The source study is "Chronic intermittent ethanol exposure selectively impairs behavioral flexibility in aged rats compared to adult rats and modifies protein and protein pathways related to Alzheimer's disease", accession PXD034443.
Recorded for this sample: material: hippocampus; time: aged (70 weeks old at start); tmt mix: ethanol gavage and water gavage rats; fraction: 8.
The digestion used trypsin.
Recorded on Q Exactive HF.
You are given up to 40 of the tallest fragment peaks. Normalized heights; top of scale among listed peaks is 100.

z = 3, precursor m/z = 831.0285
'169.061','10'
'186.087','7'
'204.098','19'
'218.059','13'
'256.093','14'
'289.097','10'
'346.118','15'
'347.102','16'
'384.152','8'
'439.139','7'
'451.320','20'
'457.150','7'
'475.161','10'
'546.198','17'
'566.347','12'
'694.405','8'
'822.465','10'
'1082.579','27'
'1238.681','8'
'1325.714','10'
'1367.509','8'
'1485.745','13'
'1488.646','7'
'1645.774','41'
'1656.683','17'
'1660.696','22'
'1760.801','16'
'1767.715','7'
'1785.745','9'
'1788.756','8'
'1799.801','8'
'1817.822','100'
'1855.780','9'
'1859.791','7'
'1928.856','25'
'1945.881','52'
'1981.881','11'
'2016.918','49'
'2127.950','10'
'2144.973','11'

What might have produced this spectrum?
{"(+42.01)-SGC(+57.02)QAQGDC(+57.02)C(+57.02)SRPYGAQDK(+304.21)": "99%"}

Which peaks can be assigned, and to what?
1817.822 = y13, 1945.881 = y14, 2016.918 = y15, 1645.774 = y11, 1082.579 = y7, 1928.856 = y14-17, 451.320 = y1, 546.198 = b5, 347.102 = b3, 1760.801 = y12, 346.118 = int. GC(+57.02)Q, 1485.745 = y10, 218.059 = int. GC(+57.02), 566.347 = y2, 2144.973 = y16, 169.061 = b2-18, 2127.950 = y16-17, 475.161 = b4, 822.465 = y5, 1325.714 = y9, 289.097 = int. C(+57.02)Q, 1799.801 = y13-18, 1238.681 = y8, 694.405 = y3, 457.150 = b4-18, 186.087 = int. QG

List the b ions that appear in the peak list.
b3, b4 and b5.

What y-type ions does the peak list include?
y1, y2, y3, y5, y7, y8, y9, y10, y11, y12, y13, y14, y15 and y16.